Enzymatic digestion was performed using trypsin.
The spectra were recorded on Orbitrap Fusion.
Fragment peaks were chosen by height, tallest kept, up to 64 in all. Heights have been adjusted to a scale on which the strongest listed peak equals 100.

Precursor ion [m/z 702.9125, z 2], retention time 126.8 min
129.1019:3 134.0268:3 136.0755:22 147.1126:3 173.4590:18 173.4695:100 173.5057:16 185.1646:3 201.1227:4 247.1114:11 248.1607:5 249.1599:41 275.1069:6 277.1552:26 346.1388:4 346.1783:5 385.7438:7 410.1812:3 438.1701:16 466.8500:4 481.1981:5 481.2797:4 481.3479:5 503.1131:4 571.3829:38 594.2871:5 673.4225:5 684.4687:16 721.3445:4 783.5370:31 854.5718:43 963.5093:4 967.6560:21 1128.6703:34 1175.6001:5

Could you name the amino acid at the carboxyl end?
K (lysine).

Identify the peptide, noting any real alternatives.
  YLC(+58.01)LAVLPLITK | 0.99

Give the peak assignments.
147.1126 is y1, 248.1607 is y2, 571.3829 is y5, 684.4687 is y6, 783.5370 is y7, 854.5718 is y8, 967.6560 is y9, 1128.6703 is y10, 277.1552 is b2, 438.1701 is b3, 129.1019 is y1-H2O, 249.1599 is a2, 247.1114 is LC(+58.01)-CO internal, 275.1069 is LC(+58.01) internal, 136.0755 is Imm-Y

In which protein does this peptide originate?
Ryanodine receptor 1 (RYR1, P16960), residues 2554 to 2565; the same sequence is also encoded elsewhere (other genes: 11).

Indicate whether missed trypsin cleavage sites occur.
Missed sites: 0.